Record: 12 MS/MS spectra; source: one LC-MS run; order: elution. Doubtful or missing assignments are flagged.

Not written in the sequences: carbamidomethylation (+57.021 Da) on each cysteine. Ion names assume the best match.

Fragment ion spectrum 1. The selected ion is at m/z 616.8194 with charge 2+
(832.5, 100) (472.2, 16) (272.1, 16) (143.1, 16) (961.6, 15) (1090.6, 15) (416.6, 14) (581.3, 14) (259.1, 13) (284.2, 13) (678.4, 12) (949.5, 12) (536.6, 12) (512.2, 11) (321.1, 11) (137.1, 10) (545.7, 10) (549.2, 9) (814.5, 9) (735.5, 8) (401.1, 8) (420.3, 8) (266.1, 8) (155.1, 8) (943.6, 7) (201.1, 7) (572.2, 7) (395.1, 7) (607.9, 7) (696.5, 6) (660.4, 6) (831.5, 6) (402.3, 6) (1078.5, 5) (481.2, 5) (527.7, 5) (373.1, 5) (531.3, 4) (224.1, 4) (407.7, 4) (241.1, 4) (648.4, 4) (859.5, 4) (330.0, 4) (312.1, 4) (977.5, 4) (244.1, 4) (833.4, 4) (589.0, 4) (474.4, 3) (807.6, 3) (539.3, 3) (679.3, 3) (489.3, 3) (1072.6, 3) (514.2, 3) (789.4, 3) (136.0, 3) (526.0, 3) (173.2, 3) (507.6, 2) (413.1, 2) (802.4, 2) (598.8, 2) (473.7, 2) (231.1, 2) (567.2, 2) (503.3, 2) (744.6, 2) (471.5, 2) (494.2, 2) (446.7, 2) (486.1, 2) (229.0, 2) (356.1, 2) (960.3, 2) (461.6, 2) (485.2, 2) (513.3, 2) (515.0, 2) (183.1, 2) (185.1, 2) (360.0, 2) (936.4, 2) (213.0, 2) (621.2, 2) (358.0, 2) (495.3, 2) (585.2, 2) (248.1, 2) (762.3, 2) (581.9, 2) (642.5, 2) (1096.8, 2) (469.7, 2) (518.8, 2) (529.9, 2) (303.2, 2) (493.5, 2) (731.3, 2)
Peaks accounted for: 155.1 = y1; 284.2 = y2; 413.1 = y3; 512.2 = y4; 648.4 = y5; 735.5 = y6; 832.5 = y7; 961.6 = y8; 1090.6 = y9; 545.7 = y9++; 581.3 = y10++; 143.1 = b2; 272.1 = b3; 401.1 = b4; 949.5 = b9; 1078.5 = b10; 137.1 = y1-H2O; 266.1 = y2-H2O; 395.1 = y3-H2O; 814.5 = y7-H2O; 943.6 = y8-H2O; 472.2 = y8-H2O++; 1072.6 = y9-H2O; 567.2 = b6-H2O; 802.4 = b8-H2O; 244.1 = a3; 373.1 = a4; 513.3 = y4 isotope; 833.4 = y7 isotope
Ranking:
1) AAEEPSK[Label:13C(6)15N(2)]VEEK[Label:13C(6)15N(2)], almost certain
Protein match: Myristoylated alanine-rich C-kinase substrate (MARCKS, P29966)
Species: Homo sapiens
Neutral mass: 1231.624 Da
Stretches of unproven order: none

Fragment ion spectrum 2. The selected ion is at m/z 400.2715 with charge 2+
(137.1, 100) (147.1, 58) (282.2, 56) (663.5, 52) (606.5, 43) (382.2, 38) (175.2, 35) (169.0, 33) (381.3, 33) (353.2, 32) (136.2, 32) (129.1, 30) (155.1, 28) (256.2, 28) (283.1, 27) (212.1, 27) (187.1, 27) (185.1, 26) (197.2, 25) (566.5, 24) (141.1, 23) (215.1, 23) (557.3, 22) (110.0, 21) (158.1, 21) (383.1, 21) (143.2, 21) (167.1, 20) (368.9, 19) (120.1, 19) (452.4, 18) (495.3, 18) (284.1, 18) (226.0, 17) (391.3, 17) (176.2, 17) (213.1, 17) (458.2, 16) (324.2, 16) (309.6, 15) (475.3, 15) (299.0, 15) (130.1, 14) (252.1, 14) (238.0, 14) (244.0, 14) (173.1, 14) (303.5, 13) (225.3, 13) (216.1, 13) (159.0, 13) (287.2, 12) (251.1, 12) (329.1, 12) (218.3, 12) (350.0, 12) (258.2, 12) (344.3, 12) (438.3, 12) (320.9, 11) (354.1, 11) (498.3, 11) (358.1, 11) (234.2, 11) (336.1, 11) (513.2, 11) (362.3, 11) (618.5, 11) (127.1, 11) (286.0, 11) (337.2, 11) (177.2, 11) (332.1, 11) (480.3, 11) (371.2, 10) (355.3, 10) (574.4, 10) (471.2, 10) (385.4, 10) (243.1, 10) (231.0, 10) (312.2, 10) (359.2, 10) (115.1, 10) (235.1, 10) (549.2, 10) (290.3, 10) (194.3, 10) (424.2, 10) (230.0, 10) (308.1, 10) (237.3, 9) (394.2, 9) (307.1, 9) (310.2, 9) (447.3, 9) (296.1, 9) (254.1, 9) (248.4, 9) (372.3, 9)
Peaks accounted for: 155.1 = y1; 226.0 = y2; 424.2 = y4; 495.3 = y5; 663.5 = y7; 475.3 = b5; 574.4 = b6; 137.1 = y1-H2O; 287.2 = b3-H2O; 391.3 = precursor-H2O++
Ranking:
1) K[Label:13C(6)15N(2)]APAVVAK[Label:13C(6)15N(2)], about even
Neutral mass: 798.528 Da

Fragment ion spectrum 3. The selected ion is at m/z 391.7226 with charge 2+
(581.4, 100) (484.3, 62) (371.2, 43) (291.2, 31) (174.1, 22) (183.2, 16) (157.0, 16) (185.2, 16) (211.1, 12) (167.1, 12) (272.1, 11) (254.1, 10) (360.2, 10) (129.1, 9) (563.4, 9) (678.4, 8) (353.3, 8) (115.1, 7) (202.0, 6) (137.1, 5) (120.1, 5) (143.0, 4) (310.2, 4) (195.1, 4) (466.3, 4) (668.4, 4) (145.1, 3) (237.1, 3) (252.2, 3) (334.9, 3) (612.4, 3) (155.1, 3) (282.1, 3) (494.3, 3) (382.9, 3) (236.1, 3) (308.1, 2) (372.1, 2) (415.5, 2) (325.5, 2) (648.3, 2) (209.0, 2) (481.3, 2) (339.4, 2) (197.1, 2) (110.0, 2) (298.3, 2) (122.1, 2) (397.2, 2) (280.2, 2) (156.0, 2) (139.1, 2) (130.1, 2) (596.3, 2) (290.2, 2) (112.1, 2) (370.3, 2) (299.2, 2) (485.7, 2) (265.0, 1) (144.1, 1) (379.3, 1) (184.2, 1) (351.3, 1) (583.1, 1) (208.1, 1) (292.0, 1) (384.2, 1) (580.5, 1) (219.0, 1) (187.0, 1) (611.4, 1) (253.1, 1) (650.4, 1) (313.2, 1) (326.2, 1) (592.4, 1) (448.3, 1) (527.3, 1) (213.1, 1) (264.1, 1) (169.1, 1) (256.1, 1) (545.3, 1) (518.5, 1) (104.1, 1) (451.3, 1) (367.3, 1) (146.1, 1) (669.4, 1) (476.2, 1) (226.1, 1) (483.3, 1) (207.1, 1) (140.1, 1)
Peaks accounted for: 185.2 = y1; 272.1 = y2; 371.2 = y3; 484.3 = y4; 581.4 = y5; 291.2 = y5++; 668.4 = y6; 202.0 = b2; 167.1 = y1-H2O; 254.1 = y2-H2O; 353.3 = y3-H2O; 466.3 = y4-H2O; 563.4 = y5-H2O; 282.1 = b3-NH3; 494.3 = b5-NH3; 174.1 = a2; 382.9 = precursor-H2O++; 372.1 = y3 isotope; 669.4 = y6 isotope
Ranking:
1) NSPLVSR[Label:13C(6)15N(4)], almost certain
Protein match: Malate dehydrogenase, mitochondrial (MDH2, P40926)
Species: Homo sapiens
Neutral mass: 781.431 Da
Stretches of unproven order: none

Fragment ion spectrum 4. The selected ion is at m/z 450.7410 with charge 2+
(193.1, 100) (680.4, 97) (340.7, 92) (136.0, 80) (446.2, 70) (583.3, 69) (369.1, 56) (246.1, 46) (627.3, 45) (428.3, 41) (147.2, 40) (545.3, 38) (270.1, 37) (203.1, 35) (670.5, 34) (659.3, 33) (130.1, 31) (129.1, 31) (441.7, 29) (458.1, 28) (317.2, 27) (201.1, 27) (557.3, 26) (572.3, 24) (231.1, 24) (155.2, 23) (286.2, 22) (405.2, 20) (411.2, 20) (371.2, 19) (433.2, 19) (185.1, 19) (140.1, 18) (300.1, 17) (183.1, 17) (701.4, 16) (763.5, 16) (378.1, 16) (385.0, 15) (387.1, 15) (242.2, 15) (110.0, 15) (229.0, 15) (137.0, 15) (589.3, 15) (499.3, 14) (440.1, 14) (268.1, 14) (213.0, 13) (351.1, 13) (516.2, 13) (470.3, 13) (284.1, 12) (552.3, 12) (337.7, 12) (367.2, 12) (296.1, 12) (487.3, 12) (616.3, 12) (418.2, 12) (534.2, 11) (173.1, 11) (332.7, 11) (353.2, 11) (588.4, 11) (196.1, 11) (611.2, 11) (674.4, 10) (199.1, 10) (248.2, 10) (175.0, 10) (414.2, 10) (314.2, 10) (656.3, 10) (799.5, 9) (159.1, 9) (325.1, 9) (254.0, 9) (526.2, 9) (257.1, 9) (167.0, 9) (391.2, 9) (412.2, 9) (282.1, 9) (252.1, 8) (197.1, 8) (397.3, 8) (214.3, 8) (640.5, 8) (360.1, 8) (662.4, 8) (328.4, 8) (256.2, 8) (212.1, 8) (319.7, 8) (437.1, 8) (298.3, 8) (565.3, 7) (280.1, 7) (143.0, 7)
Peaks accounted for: 155.2 = y1; 242.2 = y2; 371.2 = y3; 470.3 = y4; 557.3 = y5; 670.5 = y6; 799.5 = y7; 231.1 = b2; 659.3 = b6; 213.0 = b2-H2O; 203.1 = a2; 441.7 = precursor-H2O++
Ranking:
1) TEISVESK[Label:13C(6)15N(2)], highly likely
Protein match: Twinfilin-2 (TWF2, Q6IBS0)
Species: Homo sapiens
Neutral mass: 899.467 Da
Stretches of unproven order: none

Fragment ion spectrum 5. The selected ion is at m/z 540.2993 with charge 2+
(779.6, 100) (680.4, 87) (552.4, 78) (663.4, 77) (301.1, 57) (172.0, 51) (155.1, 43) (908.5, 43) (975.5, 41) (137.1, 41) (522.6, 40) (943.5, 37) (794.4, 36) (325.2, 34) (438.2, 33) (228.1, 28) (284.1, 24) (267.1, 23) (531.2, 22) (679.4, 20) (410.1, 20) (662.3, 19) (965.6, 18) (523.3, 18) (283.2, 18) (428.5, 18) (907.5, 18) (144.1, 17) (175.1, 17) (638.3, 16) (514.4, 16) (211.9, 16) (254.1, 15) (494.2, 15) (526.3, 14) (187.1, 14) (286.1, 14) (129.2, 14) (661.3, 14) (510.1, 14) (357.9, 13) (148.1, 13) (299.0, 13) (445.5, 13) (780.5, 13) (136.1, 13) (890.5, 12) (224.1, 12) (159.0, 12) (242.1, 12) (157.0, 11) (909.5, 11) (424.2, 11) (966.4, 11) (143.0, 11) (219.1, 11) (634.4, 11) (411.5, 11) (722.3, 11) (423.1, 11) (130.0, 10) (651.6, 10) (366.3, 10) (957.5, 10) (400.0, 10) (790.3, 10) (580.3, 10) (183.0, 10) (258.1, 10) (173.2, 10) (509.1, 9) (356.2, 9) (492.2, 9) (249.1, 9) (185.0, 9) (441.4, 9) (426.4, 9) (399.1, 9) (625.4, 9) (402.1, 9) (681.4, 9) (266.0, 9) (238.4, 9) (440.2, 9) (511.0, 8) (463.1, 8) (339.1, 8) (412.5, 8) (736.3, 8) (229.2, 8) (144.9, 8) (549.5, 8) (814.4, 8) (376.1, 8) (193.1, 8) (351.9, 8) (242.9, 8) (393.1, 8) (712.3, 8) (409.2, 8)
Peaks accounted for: 155.1 = y1; 254.1 = y2; 325.2 = y3; 438.2 = y4; 552.4 = y5; 680.4 = y6; 779.6 = y7; 908.5 = y8; 965.6 = y9; 172.0 = b2; 301.1 = b3; 137.1 = y1-H2O; 663.4 = y6-NH3; 890.5 = y8-H2O; 284.1 = b3-NH3; 907.5 = b9-H2O; 144.1 = a2; 531.2 = precursor-H2O++; 681.4 = y6 isotope; 780.5 = y7 isotope; 909.5 = y8 isotope; 966.4 = y9 isotope
Ranking:
1) NGEVQNLAVK[Label:13C(6)15N(2)], almost certain
Neutral mass: 1078.584 Da
Stretches of unproven order: none

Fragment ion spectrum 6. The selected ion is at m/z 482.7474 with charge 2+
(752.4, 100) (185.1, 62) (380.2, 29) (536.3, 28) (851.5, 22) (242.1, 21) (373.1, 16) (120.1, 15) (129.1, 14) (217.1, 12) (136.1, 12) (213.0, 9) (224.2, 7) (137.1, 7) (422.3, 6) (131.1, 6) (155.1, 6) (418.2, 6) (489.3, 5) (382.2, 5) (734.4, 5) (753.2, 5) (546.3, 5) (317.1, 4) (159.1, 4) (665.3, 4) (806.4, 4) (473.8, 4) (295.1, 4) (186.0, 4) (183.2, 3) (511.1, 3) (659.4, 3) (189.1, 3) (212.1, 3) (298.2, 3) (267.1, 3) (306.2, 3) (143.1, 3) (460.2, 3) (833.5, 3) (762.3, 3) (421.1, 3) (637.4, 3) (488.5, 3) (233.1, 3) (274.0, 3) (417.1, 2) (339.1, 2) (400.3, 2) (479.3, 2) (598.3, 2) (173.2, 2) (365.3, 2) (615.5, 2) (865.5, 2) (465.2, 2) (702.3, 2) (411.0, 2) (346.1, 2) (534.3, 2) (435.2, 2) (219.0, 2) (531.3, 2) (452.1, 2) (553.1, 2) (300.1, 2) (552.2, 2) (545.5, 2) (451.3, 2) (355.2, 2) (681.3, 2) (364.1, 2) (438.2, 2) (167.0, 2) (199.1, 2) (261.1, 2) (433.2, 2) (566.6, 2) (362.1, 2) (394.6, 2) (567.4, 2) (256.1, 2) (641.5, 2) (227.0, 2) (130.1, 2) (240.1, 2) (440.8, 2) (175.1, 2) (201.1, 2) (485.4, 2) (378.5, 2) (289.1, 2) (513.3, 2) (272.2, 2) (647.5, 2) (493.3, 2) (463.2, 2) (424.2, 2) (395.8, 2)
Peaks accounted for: 155.1 = y1; 242.1 = y2; 373.1 = y3; 536.3 = y4; 665.3 = y5; 752.4 = y6; 851.5 = y7; 213.0 = b2; 224.2 = y2-H2O; 734.4 = y6-H2O; 185.1 = a2; 136.1 = Imm-Y; 753.2 = y6 isotope
Ranking:
1) LVSEYMSK[Label:13C(6)15N(2)], almost certain
Protein match: Alcohol dehydrogenase class-3 (ADH5, P11766)
Species: Homo sapiens
Neutral mass: 963.480 Da
Stretches of unproven order: none

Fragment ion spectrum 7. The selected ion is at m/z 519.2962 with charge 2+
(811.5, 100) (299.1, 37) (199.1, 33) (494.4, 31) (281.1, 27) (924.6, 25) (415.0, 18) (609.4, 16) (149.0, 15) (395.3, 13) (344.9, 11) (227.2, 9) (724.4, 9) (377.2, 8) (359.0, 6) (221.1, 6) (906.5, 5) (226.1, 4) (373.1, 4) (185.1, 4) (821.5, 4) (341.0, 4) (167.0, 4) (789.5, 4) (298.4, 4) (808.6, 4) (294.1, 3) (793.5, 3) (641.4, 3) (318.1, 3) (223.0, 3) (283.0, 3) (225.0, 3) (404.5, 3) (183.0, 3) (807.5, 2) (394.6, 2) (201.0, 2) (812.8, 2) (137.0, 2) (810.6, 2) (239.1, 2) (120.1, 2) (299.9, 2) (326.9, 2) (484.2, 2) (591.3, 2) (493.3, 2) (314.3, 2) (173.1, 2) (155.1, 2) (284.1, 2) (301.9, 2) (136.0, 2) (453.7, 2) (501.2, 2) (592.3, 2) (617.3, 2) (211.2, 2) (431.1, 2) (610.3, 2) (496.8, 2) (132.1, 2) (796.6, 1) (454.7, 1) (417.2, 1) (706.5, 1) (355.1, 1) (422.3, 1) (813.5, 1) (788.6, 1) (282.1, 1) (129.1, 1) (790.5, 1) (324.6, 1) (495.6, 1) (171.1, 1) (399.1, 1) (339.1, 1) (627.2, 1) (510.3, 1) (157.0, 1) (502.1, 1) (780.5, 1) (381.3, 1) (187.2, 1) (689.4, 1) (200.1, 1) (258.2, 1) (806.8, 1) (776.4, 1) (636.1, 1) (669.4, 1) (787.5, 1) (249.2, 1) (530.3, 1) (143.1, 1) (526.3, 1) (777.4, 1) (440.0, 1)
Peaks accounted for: 185.1 = y1; 298.4 = y2; 395.3 = y3; 494.4 = y4; 609.4 = y5; 724.4 = y6; 811.5 = y7; 924.6 = y8; 227.2 = b2; 377.2 = y3-H2O; 591.3 = y5-H2O; 793.5 = y7-H2O; 906.5 = y8-H2O; 199.1 = a2; 610.3 = y5 isotope
Ranking:
1) ILSDDVPIR[Label:13C(6)15N(4)], almost certain
Protein match: UV excision repair protein RAD23 homolog A (RAD23A, P54725)
Species: Homo sapiens
Neutral mass: 1036.578 Da
Stretches of unproven order: none

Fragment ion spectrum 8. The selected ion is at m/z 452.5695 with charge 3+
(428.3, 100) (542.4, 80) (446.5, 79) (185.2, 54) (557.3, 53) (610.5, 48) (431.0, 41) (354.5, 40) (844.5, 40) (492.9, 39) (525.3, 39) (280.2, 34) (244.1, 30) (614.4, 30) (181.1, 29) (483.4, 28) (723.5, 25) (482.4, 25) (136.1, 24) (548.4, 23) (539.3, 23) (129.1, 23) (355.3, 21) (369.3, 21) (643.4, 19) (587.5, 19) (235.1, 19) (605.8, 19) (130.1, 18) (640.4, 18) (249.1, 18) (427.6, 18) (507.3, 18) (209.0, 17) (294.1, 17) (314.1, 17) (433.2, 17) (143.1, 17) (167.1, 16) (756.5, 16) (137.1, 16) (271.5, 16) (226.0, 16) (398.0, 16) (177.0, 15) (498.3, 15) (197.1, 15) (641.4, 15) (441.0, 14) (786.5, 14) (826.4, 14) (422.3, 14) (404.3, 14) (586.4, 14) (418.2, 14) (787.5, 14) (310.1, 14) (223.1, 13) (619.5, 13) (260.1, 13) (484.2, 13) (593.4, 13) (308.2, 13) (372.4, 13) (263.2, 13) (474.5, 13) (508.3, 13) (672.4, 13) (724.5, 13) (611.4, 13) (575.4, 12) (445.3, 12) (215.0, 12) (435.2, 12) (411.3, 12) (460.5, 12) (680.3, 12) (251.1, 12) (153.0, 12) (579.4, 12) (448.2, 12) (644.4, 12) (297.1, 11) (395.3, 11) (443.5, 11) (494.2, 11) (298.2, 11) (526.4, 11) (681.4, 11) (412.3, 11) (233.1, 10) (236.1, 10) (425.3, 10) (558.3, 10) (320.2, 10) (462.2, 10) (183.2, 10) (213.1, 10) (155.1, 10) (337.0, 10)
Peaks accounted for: 185.2 = y1; 445.3 = y3; 542.4 = y4; 354.5 = y5++; 428.3 = y6++; 492.9 = y7++; 557.3 = y8++; 614.4 = y9++; 586.4 = b9++; 280.2 = y2-H2O; 446.5 = precursor-H2O+++
Ranking:
1) QNEEFR[Label:13C(6)15N(4)]PFIR[Label:13C(6)15N(4)], almost certain
Protein match: Protein RER1 (RER1, O15258)
Species: Homo sapiens
Neutral mass: 1354.687 Da
Stretches of unproven order: F8-I9

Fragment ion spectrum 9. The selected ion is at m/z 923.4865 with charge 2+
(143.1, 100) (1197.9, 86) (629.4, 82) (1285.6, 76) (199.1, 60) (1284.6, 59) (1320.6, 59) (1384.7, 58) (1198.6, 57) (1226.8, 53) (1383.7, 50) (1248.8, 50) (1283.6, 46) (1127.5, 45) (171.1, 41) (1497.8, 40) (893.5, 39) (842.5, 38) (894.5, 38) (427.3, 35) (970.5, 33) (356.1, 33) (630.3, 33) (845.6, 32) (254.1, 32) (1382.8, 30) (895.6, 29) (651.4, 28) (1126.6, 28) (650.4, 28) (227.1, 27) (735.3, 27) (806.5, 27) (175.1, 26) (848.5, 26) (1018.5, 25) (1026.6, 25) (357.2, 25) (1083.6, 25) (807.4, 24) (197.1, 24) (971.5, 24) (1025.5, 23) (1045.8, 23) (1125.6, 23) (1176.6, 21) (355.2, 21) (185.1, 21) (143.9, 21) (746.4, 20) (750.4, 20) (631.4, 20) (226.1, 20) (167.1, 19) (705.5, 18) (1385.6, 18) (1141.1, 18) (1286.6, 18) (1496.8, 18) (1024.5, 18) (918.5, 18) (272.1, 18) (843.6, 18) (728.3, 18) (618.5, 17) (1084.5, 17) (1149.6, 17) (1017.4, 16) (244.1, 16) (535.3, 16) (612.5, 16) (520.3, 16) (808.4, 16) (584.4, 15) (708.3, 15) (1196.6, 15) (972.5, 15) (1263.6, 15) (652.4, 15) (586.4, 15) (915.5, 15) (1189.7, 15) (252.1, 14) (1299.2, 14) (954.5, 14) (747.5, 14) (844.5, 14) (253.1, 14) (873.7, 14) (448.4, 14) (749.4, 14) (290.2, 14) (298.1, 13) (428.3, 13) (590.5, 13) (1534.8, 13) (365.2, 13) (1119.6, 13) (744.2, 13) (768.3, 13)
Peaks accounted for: 226.1 = y2; 735.3 = y6; 848.5 = y7; 1018.5 = y9; 1119.6 = y10; 1176.6 = y11; 1263.6 = y12; 1320.6 = y13; 1534.8 = y15; 199.1 = b2; 427.3 = b4; 1384.7 = b14-H2O; 171.1 = a2; 428.3 = b4 isotope; 1385.6 = b14-H2O isotope
Ranking:
1) VVLDVGSGTGILCMFAAK[Label:13C(6)15N(2)], highly likely
Protein match: Protein arginine N-methyltransferase 1 (PRMT1, Q99873)
Species: Homo sapiens
Neutral mass: 1844.958 Da
Stretches of unproven order: G10-I11, C13-A16, A17-K18

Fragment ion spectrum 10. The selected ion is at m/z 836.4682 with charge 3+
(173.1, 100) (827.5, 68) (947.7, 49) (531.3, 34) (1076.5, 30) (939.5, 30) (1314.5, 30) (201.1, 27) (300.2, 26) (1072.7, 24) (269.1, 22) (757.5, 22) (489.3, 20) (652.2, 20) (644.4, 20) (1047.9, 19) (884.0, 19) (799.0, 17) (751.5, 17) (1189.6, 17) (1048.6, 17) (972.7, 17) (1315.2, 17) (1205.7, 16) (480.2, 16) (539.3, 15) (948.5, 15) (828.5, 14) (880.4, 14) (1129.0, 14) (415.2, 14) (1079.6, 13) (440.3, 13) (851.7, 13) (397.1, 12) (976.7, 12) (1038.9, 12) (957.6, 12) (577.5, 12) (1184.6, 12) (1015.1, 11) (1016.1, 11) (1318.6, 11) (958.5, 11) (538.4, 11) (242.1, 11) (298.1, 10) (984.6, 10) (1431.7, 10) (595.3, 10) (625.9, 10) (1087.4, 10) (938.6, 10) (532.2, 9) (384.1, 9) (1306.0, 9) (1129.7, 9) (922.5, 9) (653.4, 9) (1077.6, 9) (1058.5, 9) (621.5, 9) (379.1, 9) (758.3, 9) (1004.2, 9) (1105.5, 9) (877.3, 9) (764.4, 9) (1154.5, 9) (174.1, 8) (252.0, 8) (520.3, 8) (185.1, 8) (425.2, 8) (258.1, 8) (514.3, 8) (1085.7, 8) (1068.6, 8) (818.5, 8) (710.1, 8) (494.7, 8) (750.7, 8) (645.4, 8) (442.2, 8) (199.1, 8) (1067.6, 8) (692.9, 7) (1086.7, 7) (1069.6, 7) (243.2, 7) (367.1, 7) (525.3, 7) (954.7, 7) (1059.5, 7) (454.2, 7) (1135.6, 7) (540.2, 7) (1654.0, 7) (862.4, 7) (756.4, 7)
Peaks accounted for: 621.5 = y5; 984.6 = y8; 1184.6 = y10; 692.9 = y12++; 750.7 = y13++; 799.0 = y14++; 1654.0 = y15; 827.5 = y15++; 884.0 = y16++; 947.7 = y17++; 185.1 = b2; 298.1 = b3; 818.5 = y15-H2O++; 595.3 = b6-H2O; 1105.5 = y20++ or b11-H2O
Ranking:
1) ALLDSLQLGPDSLTVHLIHEVTK[Label:13C(6)15N(2)], almost certain
Protein match: Neutral alpha-glucosidase AB (GANAB, Q14697)
Species: Homo sapiens
Neutral mass: 2506.383 Da
Stretches of unproven order: A1-L2, D4-L6, S12-L13, T14-V15, H16-I18, H19-K23

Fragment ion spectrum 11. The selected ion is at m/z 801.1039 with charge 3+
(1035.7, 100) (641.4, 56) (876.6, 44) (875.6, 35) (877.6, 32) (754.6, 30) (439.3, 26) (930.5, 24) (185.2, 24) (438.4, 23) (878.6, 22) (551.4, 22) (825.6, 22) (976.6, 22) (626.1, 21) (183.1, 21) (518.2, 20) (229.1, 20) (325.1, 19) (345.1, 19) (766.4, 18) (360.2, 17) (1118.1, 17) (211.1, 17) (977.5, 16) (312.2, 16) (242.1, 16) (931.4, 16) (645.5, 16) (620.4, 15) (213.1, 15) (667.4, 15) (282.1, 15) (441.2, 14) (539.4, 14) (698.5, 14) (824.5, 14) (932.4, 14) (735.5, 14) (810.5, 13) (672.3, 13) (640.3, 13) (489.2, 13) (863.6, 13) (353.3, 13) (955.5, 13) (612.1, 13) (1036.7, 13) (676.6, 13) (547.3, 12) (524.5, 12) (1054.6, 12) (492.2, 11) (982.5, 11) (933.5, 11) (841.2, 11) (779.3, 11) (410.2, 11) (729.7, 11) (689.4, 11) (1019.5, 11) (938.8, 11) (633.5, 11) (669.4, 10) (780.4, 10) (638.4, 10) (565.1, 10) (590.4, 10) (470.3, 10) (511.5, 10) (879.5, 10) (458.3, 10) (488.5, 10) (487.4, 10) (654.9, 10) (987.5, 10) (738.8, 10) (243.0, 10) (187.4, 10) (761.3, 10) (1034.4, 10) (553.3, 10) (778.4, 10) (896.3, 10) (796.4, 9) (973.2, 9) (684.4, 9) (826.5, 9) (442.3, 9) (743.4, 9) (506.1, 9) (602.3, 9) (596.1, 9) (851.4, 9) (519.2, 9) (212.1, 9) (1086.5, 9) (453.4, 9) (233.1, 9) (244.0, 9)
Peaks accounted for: 185.2 = y1; 641.4 = y6; 754.6 = y7; 825.6 = y8; 1035.7 = y10; 654.9 = y13++; 824.5 = b16++; 353.3 = y3-NH3; 976.6 = b9-H2O; 826.5 = y8 isotope; 977.5 = b9-H2O isotope; 1036.7 = y10 isotope
Ranking:
1) GIAYVEFVDVSSVPLAIGLTGQR[Label:13C(6)15N(4)], almost certain
Protein match: RNA-binding protein 39 (RBM39, Q14498)
Species: Homo sapiens
Neutral mass: 2400.290 Da
Stretches of unproven order: G1-V10, S11-V13, P14-L15, G18-Q22

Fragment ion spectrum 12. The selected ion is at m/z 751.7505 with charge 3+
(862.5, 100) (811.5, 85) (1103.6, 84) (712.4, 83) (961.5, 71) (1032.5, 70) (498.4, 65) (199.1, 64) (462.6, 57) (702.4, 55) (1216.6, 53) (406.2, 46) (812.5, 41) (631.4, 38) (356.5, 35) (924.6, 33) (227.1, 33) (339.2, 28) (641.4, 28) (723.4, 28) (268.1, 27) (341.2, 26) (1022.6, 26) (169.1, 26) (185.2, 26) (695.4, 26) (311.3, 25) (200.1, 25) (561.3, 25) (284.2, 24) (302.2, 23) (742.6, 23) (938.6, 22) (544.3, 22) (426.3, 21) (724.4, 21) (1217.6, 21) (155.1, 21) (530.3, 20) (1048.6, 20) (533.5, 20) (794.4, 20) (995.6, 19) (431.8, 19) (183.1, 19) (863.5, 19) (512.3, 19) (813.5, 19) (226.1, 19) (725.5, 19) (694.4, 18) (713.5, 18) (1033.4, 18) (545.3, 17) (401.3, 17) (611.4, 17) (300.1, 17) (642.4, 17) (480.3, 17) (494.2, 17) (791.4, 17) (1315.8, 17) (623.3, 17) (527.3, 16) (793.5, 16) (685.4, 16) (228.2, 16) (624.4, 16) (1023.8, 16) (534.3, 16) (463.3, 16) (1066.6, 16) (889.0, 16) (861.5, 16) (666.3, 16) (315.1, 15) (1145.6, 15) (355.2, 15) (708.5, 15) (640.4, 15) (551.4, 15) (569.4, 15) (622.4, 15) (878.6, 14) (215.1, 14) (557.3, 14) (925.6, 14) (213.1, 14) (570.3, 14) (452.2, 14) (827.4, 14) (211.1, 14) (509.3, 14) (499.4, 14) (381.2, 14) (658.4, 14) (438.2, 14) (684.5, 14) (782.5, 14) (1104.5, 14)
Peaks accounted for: 155.1 = y1; 302.2 = y2; 401.3 = y3; 530.3 = y4; 631.4 = y5; 702.4 = y6; 862.5 = y7; 961.5 = y8; 1032.5 = y9; 1103.6 = y10; 1216.6 = y11; 1315.8 = y12; 658.4 = y12++; 227.1 = b2; 938.6 = b10; 611.4 = b13++; 284.2 = y2-H2O; 512.3 = y4-H2O; 199.1 = a2; 863.5 = y7 isotope; 1033.4 = y9 isotope; 1104.5 = y10 isotope; 1217.6 = y11 isotope
Ranking:
1) IIPAVASTNAVIAAVCATEVFK[Label:13C(6)15N(2)], almost certain
Protein match: NEDD8-activating enzyme E1 catalytic subunit (UBA3, Q8TBC4)
Species: Homo sapiens
Neutral mass: 2252.230 Da
Stretches of unproven order: P3-A10

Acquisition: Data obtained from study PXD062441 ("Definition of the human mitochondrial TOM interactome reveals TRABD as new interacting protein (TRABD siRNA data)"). In terms of species, the sample is from Homo sapiens. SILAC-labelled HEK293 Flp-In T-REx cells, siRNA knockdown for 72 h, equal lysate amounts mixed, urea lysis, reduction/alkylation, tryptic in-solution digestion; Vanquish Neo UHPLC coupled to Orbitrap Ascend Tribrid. Proteins were digested with trypsin. Data were collected with HCD fragmentation on Orbitrap Ascend. Fragment masses are of low resolution, good to about 0.5 m/z.